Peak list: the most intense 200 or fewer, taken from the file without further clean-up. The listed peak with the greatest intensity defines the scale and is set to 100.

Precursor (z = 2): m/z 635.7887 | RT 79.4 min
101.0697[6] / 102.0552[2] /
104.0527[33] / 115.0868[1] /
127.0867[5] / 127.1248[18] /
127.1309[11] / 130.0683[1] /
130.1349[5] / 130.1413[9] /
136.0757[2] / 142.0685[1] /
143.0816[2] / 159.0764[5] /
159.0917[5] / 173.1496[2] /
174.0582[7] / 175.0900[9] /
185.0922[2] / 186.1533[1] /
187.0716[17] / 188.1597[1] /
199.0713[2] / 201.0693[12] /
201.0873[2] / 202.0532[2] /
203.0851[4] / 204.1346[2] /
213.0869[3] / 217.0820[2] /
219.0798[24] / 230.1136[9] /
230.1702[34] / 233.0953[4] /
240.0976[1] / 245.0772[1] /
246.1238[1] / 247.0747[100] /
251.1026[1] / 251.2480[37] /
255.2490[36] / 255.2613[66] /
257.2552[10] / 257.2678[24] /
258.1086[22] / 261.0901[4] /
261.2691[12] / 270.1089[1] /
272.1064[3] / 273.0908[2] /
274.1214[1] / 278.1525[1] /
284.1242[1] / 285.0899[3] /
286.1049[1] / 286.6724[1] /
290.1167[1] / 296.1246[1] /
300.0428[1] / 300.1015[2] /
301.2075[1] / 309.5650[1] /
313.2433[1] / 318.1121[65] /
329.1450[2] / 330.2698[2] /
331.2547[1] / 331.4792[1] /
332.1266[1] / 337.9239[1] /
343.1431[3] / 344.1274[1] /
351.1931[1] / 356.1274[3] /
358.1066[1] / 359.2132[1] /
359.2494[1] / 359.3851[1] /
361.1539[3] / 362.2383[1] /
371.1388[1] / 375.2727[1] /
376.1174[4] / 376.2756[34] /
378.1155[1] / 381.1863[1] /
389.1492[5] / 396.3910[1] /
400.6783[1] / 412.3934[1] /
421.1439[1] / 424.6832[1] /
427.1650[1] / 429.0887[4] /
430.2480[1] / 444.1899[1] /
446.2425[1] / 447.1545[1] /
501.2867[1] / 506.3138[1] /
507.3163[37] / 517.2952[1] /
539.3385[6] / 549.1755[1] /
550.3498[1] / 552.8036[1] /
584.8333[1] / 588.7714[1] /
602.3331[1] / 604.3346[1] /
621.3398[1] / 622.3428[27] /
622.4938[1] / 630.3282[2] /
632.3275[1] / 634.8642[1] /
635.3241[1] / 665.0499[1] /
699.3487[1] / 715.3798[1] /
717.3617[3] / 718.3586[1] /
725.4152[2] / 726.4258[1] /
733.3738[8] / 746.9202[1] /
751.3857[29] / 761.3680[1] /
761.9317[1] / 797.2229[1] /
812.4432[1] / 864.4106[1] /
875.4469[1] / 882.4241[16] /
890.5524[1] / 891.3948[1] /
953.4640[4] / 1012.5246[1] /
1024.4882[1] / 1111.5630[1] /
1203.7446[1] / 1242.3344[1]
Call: MDAAMEDMK[TMT6plex], 99%
Modifications: a TMT 6/10/11-plex tag on K9
Molecular formula: C48[13C]4H88N11[15N]O18S3
Explained intensity: 62%
Bonds covered: 7 of 8
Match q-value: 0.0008
Neutral mass: 1269.563 Da
Interpreted peaks:
102.0552 imm(E)
104.0527 imm(M)
115.0868 int. AA-CO
127.1248 reporter ion
127.1309 reporter ion
130.1349 reporter ion
130.1413 reporter ion
143.0816 int. AA
159.0764 int. DA-CO
175.0900 int. AM-CO
187.0716 int. DA
203.0851 int. AM
217.0820 int. ED-CO
219.0798 a(2)
230.1702 whole tag
233.0953 int. ME-CO
245.0772 int. ED
247.0747 b(2)
258.1086 int. DAA
261.0901 int. ME
274.1214 int. AAM
290.1167 a(3)
300.1015 b(3)-H2O
318.1121 b(3)
332.1266 int. AME
358.1066 int. MED-H2O
359.2494 y(1)-NH3
361.1539 a(4)
371.1388 b(4)-H2O
376.1174 int. MED
376.2756 y(1)
389.1492 b(4)
447.1545 int. AMED
507.3163 y(2)
604.3346 y(3)-H2O
622.3428 y(3)
733.3738 y(4)-H2O
751.3857 y(4)
864.4106 y(5)-H2O
882.4241 y(5)
953.4640 y(6)

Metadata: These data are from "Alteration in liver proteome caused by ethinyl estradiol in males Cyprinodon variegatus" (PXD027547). Material from Cyprinodon variegatus was analysed. Sample conditions: run type: fraction series; material: liver; sex: male; TMT mix: 5 ethinyl estradiol 100 ng/L pools and 5 solvent control (DMSO) pools; time: 7 days exposure. Digestion was done with trypsin. Instrument for these spectra: LTQ Orbitrap Elite.